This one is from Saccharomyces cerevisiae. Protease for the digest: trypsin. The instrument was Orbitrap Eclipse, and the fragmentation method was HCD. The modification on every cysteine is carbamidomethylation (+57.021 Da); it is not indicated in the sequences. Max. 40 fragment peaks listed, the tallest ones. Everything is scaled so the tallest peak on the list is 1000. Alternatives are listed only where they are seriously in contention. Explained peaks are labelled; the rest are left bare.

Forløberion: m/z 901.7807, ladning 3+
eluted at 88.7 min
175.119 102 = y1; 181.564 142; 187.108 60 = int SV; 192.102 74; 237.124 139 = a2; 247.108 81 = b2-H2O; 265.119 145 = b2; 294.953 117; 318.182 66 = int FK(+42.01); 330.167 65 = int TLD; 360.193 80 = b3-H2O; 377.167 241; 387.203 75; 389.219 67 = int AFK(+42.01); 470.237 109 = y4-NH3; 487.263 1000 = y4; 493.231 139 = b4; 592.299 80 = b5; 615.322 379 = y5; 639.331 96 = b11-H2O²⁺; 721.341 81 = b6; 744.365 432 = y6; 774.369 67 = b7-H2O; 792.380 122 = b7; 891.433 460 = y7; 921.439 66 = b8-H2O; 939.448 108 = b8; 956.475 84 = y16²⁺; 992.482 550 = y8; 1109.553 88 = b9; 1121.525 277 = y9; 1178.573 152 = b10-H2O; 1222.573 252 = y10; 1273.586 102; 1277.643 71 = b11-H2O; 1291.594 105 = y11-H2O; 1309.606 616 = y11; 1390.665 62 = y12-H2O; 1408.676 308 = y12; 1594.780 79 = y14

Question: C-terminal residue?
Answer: R (arginine).

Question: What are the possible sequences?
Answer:
#1 YTLDVEAFK(+42.01)SVVSTETFEQPSQR (prob. 0.99)

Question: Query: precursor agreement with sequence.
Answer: Referenced to the computed m/z of 901.7765, the error is +4.7 ppm.

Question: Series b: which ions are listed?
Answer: b2, b4, b5, b6, b7, b8 and b9.